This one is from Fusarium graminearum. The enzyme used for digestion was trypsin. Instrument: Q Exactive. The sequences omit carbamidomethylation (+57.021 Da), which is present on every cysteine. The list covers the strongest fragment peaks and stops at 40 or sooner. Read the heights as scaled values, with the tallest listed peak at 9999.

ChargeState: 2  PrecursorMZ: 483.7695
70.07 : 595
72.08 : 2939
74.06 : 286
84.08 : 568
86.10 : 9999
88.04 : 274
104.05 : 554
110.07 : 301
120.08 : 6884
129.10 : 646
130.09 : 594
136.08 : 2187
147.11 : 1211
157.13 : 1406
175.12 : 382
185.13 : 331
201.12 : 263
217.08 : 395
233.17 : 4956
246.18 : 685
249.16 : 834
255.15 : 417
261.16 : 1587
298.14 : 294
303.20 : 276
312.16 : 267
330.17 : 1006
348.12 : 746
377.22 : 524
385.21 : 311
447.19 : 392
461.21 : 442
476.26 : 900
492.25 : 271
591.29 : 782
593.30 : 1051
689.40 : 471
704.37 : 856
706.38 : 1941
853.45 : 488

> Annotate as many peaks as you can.
72.08 = immonium V, 74.06 = immonium T, 84.08 = immonium K-NH3, 86.10 = immonium L/I, 88.04 = immonium D, 104.05 = immonium M, 120.08 = immonium F, 129.10 = y1-H2O, 130.09 = y1-NH3, 147.11 = y1, 217.08 = int. TD, 233.17 = a2, 246.18 = y2, 261.16 = b2, 312.16 = int. ITD-H2O, 330.17 = int. ITD, 348.12 = int. TDM, 377.22 = y3, 447.19 = int. TDMV, 461.21 = int. ITDM, 492.25 = y4, 593.30 = y5, 706.38 = y6, 853.45 = y7

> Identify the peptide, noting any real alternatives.
LFITDMVK, 0.99